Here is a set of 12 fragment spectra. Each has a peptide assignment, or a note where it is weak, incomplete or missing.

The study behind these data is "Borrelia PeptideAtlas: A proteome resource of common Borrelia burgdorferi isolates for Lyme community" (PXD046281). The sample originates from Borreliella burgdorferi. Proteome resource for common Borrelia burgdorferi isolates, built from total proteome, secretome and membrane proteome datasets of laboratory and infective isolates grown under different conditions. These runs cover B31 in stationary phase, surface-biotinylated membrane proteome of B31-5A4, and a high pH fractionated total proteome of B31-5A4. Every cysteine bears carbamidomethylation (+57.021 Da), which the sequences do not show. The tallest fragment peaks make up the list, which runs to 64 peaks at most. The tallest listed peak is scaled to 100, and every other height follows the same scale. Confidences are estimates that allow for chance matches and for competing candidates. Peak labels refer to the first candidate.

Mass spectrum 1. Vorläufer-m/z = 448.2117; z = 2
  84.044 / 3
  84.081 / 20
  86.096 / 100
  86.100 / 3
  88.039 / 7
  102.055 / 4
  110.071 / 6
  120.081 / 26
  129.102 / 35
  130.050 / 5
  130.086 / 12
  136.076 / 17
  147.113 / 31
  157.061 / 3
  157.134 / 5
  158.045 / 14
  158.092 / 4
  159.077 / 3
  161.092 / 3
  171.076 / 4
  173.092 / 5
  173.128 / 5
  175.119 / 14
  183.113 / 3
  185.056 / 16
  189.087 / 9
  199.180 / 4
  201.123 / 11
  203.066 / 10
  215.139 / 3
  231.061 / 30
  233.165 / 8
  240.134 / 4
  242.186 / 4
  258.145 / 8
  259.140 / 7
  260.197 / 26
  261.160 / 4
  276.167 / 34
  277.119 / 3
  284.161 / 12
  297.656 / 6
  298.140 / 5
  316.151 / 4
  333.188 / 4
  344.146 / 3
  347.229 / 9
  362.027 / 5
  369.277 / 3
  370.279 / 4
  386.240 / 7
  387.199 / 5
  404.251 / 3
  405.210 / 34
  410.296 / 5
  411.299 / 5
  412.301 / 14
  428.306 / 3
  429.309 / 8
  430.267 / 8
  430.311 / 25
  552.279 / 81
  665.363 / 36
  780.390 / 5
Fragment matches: 86.096 -> L/I immonium; 552.279 -> y4; 665.363 -> y5; 405.210 -> y3; 276.167 -> y2; 231.061 -> b2; 120.081 -> F immonium; 175.119 -> y1; 203.066 -> a2; 233.165 -> LF-CO internal; 88.039 -> a1; 259.140 -> y2-NH3; 780.390 -> y6; 387.199 -> y3-H2O; 102.055 -> E immonium; 333.188 -> y5++; 158.092 -> y1-NH3; 316.151 -> a3; 261.160 -> LF internal; 277.119 -> FE internal; 84.044 -> E-H2O immonium; 344.146 -> b3
Sequence: N[Deamidated]DLFETR (very strong)

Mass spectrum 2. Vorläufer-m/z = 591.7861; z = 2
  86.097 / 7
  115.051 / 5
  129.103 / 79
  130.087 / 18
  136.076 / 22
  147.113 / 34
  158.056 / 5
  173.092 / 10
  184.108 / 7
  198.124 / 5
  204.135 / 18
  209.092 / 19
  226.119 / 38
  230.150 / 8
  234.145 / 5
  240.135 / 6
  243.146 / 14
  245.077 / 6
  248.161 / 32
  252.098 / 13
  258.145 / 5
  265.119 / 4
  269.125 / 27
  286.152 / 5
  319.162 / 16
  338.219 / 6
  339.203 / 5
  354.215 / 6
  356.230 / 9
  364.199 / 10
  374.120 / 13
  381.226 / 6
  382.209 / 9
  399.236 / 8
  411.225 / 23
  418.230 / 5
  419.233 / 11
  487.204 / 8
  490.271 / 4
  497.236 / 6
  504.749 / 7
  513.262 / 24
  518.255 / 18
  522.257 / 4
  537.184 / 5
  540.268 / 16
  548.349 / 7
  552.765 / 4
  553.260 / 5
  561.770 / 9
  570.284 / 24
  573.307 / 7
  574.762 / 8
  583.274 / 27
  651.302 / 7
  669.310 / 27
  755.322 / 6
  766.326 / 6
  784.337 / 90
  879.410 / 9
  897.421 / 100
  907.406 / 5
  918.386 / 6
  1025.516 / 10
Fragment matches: 897.421 -> y7; 784.337 -> y6; 129.103 -> y1-H2O; 147.113 -> y1; 248.161 -> y2; 583.274 -> precursor-NH3++; 669.310 -> y5; 513.262 -> y8++; 411.225 -> y3; 136.076 -> Y immonium; 130.087 -> y1-NH3; 540.268 -> y4; 374.120 -> DEE internal; 1025.516 -> y8; 879.410 -> y7-H2O; 230.150 -> y2-H2O; 487.204 -> LDEE internal; 651.302 -> y5-H2O; 86.097 -> L/I immonium; 504.749 -> y8-NH3++; 766.326 -> y6-H2O; 245.077 -> DE internal; 537.184 -> DEEY internal; 258.145 -> a2; 522.257 -> y4-H2O; 265.119 -> YT internal
Sequence: [Acetyl]-N[Deamidated]KLDEEYTK (moderate); alternatively [Acetyl]-NKLDEEYTK with an M+1 precursor (very weak)
Deamidation and a 13C precursor both add about 1 Da.

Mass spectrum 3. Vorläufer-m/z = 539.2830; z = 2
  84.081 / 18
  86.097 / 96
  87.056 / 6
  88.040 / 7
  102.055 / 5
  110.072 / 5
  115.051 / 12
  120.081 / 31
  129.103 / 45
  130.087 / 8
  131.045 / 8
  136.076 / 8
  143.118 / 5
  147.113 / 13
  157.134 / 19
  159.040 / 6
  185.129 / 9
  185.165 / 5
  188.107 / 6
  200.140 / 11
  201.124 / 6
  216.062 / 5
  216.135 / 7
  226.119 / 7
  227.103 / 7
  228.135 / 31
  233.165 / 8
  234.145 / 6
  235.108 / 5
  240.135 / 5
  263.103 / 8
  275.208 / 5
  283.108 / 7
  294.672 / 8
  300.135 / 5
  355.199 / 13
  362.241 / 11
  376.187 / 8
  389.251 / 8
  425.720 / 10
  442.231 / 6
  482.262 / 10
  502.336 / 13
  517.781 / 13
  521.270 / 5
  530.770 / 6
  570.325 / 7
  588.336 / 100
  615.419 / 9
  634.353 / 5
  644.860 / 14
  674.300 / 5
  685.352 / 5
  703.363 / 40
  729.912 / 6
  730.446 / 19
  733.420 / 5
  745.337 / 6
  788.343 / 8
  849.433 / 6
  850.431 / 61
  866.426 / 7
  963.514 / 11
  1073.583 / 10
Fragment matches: 588.336 -> y5; 86.097 -> L/I immonium; 850.431 -> y7; 129.103 -> y1-H2O; 703.363 -> y6; 120.081 -> F immonium; 84.081 -> K-NH3 immonium; 355.199 -> PEK internal; 147.113 -> y1; 362.241 -> y3; 963.514 -> y8; 425.720 -> y7++; 482.262 -> y8++; 130.087 -> y1-NH3; 294.672 -> y5++; 263.103 -> FD internal; 376.187 -> LFD internal; 88.040 -> D immonium; 216.135 -> y2-H2O; 227.103 -> PE internal; 570.325 -> y5-H2O; 234.145 -> y2; 442.231 -> PEKS internal; 685.352 -> y6-H2O; 235.108 -> FD-CO internal; 102.055 -> E immonium
Sequence: [Acetyl]-ALFDPEKSK with an M+1 precursor (strong)

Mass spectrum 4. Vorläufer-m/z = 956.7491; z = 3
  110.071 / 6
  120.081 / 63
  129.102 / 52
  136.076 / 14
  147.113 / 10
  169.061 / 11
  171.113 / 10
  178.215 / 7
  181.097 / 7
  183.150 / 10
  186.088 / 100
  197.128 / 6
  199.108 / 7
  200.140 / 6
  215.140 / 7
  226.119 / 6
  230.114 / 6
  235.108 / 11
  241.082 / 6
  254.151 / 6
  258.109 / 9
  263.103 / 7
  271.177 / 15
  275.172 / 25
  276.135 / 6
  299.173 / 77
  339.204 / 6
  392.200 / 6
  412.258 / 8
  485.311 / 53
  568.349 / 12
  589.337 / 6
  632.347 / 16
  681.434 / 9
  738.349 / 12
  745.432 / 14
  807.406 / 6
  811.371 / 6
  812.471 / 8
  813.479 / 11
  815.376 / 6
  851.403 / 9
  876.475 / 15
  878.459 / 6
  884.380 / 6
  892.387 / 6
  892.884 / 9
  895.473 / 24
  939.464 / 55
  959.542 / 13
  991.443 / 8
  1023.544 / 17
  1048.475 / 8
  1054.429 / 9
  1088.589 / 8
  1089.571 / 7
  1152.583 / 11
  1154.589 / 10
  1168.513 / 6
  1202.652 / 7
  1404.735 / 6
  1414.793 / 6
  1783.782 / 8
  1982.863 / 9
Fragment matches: none made
Sequence: unassigned

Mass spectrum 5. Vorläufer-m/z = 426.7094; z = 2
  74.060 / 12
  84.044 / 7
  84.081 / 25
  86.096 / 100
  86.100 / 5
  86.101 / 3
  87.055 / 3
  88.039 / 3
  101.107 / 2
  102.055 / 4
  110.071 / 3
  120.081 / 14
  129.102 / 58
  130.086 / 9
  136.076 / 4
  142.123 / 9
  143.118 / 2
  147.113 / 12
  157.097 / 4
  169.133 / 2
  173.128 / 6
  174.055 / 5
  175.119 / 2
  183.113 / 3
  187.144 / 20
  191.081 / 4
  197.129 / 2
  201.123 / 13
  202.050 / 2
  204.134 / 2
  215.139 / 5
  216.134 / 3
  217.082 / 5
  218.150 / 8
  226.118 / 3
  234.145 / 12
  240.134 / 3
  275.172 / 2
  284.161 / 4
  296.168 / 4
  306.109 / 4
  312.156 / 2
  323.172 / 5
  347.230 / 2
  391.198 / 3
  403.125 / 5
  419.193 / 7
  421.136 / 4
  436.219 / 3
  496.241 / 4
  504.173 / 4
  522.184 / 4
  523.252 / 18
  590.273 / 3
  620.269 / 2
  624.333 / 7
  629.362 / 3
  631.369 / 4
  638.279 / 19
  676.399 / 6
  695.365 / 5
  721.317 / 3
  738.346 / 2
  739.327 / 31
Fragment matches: 86.096 -> L/I immonium; 129.102 -> y1-H2O; 739.327 -> y7; 84.081 -> K-NH3 immonium; 120.081 -> F immonium; 201.123 -> b2; 147.113 -> y1; 130.086 -> y1-NH3; 218.150 -> y2; 173.128 -> a2; 721.317 -> y7-H2O; 183.113 -> b2-H2O; 88.039 -> D immonium; 275.172 -> y3; 101.107 -> K immonium
Sequence: LSDFN[Deamidated]GAK (very strong)

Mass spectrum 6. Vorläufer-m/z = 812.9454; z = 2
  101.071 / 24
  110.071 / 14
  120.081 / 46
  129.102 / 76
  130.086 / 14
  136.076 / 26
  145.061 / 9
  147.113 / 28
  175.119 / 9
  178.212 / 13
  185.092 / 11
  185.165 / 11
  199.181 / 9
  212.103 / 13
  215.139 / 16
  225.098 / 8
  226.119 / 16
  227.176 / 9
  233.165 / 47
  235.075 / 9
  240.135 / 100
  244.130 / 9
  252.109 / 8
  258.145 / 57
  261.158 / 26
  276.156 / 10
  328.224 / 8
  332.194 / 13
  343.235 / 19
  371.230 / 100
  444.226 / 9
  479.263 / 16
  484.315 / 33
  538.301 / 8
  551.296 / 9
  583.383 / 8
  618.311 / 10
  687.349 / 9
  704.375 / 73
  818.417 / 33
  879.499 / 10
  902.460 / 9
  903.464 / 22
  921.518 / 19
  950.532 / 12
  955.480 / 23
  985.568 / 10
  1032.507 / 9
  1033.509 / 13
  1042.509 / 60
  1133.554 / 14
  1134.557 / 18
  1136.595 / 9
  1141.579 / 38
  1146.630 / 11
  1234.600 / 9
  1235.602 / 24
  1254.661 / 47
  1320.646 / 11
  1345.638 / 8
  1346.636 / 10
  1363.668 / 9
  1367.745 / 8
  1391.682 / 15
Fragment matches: 129.102 -> y1-H2O; 704.375 -> y6; 1042.509 -> y9; 1254.661 -> y11; 120.081 -> F immonium; 1141.579 -> y10; 818.417 -> y7; 147.113 -> y1; 261.158 -> y2; 101.071 -> Q immonium; 955.480 -> y8; 479.263 -> y4; 130.086 -> y1-NH3; 110.071 -> H immonium; 332.194 -> y3; 244.130 -> y2-NH3; 444.226 -> PQFA internal; 687.349 -> y6-NH3; 1367.745 -> y12
Sequence: [Acetyl]-TLILVSHNPQFANK with an M+1 precursor (very strong)

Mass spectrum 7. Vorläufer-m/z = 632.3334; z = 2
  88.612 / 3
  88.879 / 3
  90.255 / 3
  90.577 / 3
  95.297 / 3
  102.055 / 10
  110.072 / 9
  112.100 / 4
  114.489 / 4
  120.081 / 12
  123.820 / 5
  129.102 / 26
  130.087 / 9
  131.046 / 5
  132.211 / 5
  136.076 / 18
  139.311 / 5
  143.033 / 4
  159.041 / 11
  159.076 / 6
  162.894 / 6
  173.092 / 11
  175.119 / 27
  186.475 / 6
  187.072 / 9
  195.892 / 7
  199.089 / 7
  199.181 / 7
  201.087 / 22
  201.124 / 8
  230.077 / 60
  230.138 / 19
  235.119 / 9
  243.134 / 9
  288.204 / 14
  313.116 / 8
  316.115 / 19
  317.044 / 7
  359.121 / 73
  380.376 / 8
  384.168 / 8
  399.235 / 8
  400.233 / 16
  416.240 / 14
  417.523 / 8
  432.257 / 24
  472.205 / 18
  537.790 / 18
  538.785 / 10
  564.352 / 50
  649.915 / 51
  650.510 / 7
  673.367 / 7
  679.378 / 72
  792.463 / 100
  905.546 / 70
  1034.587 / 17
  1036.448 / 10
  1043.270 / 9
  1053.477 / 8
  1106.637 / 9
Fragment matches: 792.463 -> y6; 679.378 -> y5; 905.546 -> y7; 564.352 -> y4; 175.119 -> y1; 201.087 -> a2; 136.076 -> Y immonium; 1034.587 -> y8; 288.204 -> y2; 102.055 -> E immonium
Sequence: [Acetyl]-DAELIDYLIR with an M+1 precursor (strong)

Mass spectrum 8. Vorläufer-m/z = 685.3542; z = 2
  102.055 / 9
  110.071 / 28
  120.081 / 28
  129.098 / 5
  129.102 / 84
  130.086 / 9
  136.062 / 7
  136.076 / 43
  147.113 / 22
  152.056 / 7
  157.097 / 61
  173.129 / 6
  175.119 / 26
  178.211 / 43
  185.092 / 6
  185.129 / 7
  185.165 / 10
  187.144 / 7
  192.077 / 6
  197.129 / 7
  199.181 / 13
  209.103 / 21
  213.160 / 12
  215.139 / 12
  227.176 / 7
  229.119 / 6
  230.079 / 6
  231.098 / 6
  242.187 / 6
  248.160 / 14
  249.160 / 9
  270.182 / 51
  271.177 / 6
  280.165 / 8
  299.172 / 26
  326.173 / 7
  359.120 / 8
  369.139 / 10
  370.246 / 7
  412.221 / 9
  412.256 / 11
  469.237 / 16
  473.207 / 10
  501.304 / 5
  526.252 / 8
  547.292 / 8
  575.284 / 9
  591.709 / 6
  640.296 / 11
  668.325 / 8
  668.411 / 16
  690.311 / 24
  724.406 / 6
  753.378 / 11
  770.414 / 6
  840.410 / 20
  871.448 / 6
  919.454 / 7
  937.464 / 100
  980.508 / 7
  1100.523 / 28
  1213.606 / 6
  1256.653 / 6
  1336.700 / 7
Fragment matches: 937.464 -> y8; 129.102 -> y1-H2O; 136.076 -> Y immonium; 1100.523 -> y9; 690.311 -> PSLNYD internal; 147.113 -> y1; 840.410 -> y7; 469.237 -> y8++; 248.160 -> y2; 640.296 -> y5; 753.378 -> y6; 412.221 -> PSLN internal; 130.086 -> y1-NH3; 575.284 -> PSLNY internal; 526.252 -> y4; 919.454 -> y8-H2O; 1213.606 -> y10
Sequence: [Acetyl]-IIYPSLNYDTK with an M+1 precursor (strong)

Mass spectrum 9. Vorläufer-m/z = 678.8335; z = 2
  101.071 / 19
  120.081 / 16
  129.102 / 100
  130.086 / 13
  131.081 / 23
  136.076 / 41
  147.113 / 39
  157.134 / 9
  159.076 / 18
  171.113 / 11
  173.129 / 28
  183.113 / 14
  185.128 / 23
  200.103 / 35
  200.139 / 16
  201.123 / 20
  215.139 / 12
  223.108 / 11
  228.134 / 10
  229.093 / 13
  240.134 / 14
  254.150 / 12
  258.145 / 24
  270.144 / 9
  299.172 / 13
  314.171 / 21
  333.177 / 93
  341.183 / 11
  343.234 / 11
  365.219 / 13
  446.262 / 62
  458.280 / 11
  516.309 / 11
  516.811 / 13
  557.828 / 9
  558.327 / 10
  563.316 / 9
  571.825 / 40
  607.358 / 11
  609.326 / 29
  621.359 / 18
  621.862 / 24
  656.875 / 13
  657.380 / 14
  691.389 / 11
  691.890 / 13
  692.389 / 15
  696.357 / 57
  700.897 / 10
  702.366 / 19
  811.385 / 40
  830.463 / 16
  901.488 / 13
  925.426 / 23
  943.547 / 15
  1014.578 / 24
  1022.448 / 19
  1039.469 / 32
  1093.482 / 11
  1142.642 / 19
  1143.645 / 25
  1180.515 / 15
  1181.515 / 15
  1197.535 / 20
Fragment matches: none made
Sequence: unidentified

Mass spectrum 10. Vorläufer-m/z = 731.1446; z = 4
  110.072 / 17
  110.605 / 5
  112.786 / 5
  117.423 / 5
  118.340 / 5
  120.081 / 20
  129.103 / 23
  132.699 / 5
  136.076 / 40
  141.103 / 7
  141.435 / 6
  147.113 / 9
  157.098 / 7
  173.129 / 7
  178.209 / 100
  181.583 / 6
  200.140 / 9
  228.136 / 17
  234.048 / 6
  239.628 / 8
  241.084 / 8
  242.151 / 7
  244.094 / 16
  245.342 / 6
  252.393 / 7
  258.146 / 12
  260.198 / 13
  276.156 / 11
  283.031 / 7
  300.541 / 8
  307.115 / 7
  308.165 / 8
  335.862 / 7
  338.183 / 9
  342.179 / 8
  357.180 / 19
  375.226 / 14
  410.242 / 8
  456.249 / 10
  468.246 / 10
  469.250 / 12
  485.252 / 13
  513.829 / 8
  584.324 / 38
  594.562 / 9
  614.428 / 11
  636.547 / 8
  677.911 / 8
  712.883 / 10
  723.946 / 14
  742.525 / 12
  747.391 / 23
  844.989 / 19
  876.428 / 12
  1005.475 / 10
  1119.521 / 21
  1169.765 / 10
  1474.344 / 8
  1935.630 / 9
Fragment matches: 136.076 -> Y immonium; 584.324 -> b5; 747.391 -> b6; 129.103 -> y1-H2O; 1119.521 -> b9; 120.081 -> F immonium; 844.989 -> y15++; 357.180 -> ENI internal; 110.072 -> H immonium; 260.198 -> y2; 485.252 -> b4; 742.525 -> y7; 876.428 -> b7; 614.428 -> y6; 1005.475 -> b8; 1169.765 -> y11; 147.113 -> y1; 338.183 -> b3; 342.179 -> NIN internal
Sequence: HSIFVYEENINEFESNLLKAIAVIK with an M+1 precursor (strong)

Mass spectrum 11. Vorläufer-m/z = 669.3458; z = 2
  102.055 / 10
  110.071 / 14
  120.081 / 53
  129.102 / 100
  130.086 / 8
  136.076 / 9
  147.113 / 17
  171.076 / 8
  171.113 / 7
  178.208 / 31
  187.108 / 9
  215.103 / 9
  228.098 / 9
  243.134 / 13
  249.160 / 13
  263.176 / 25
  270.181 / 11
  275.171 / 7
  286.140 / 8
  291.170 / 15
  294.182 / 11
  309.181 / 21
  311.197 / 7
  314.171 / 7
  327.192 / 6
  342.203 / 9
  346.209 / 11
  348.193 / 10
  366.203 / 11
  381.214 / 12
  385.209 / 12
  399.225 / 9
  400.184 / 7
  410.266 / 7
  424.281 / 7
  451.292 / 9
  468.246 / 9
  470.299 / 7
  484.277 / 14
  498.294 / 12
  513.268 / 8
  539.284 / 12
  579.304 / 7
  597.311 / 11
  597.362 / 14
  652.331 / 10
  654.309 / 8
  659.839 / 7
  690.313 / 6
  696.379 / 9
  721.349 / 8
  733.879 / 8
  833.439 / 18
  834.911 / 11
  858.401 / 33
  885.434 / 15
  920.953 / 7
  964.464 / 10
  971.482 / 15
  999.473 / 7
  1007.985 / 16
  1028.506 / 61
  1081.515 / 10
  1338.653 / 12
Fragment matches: none made
Sequence: no reliable match

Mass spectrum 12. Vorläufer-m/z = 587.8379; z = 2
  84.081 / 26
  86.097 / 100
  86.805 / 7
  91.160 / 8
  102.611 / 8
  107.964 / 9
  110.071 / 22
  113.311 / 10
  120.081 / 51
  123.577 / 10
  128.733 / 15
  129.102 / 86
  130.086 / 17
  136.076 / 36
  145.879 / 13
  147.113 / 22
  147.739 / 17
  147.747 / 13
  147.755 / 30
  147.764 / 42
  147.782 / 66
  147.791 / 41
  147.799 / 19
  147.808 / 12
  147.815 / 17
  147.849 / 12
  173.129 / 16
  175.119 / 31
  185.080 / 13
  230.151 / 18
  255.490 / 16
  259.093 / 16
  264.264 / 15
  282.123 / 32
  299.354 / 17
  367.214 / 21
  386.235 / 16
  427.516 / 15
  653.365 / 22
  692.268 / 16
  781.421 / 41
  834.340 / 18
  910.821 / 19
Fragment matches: none made
Sequence: none found